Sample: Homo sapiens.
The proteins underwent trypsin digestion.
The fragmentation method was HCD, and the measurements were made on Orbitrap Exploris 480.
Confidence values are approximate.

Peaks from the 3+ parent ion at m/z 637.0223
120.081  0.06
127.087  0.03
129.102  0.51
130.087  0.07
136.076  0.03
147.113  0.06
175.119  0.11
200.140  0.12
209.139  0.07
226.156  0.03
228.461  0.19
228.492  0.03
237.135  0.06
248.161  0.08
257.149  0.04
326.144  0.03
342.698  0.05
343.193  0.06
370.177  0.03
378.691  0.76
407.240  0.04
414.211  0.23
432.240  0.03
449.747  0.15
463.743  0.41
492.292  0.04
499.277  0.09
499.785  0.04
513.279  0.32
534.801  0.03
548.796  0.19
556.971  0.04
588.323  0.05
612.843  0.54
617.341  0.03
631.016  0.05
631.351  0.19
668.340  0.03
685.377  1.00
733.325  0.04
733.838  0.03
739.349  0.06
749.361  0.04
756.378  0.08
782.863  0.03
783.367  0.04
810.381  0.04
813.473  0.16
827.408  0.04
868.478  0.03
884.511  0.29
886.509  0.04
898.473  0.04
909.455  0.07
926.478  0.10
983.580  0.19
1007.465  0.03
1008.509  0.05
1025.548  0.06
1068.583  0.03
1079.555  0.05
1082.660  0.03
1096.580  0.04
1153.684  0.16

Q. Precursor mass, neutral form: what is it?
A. With 1.00728 as the proton mass, (m/z − 1.00728) × 3 = 1908.045 Da.

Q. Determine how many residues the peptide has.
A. It contains 18 residues.

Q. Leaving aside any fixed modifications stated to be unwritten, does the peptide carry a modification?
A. No reportable modification.

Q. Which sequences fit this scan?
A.
1. RRAEAGDAVVAKPGVWAR 99%

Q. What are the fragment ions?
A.
mz,ion
175.119,y_1
432.240,y_3
588.323,y_5
685.377,y_6
343.193,y_6^2
813.473,y_7
407.240,y_7^2
884.511,y_8
983.580,y_9
492.292,y_9^2
1082.660,y_10
1153.684,y_11
257.149,b_4^2
756.378,b_7
378.691,b_7^2
827.408,b_8
414.211,b_8^2
926.478,b_9
463.743,b_9^2
1025.548,b_10
513.279,b_10^2
1096.580,b_11
548.796,b_11^2
612.843,b_12^2
739.349,b_7-NH3
370.177,b_7-NH3^2
810.381,b_8-NH3
909.455,b_9-NH3
1079.555,b_11-NH3
631.016,precursor-H2O^3
631.351,precursor-NH3^3
200.140,int(AK)
226.156,int(KP)

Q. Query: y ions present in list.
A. y1, y3, y5, y6, y7, y8, y9, y10 and y11.